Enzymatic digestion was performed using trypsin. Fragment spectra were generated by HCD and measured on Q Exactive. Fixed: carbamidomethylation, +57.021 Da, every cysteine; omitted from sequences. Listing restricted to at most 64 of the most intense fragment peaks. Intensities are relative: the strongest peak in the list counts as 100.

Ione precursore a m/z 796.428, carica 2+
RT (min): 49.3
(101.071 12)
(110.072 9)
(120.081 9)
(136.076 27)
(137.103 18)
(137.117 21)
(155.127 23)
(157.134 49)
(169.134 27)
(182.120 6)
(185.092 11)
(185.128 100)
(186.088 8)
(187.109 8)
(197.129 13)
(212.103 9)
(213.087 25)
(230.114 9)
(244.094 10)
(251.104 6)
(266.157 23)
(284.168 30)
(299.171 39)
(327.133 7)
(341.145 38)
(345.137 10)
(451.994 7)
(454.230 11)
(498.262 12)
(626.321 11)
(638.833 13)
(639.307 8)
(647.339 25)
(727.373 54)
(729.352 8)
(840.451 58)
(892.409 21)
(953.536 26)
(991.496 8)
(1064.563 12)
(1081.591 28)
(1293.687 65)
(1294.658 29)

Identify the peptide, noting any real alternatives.
IANPDQLLTQDVEK[Label:13C(6)15N(2)]
Reliability: 0.99

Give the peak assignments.
* 185.128 = b2
* 1293.687 = y11
* 840.451 = y7
* 727.373 = y6
* 157.134 = a2
* 299.171 = b3
* 341.145 = internal PDQ
* 284.168 = y2
* 1081.591 = y9
* 953.536 = y8
* 647.339 = y11^2
* 213.087 = internal PD
* 155.127 = y1
* 266.157 = y2-H2O
* 137.117 = y1-H2O
* 638.833 = y11-NH3^2
* 498.262 = y4
* 1064.563 = y9-NH3
* 101.071 = immonium Q
* 454.230 = internal PDQL
* 185.092 = internal PD-CO
* 626.321 = y5
* 345.137 = internal TQD
* 244.094 = internal DQ
* 212.103 = internal NP
* 230.114 = internal TQ
* 186.088 = internal AN
* 639.307 = b6

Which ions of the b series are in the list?
b2, b3 and b6.

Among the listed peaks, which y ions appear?
y1, y2, y4, y5, y6, y7, y8, y9 and y11.

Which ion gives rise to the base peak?
m/z 185.128 is labelled b2, which refers to the first 2 residues (IA), charge 1+.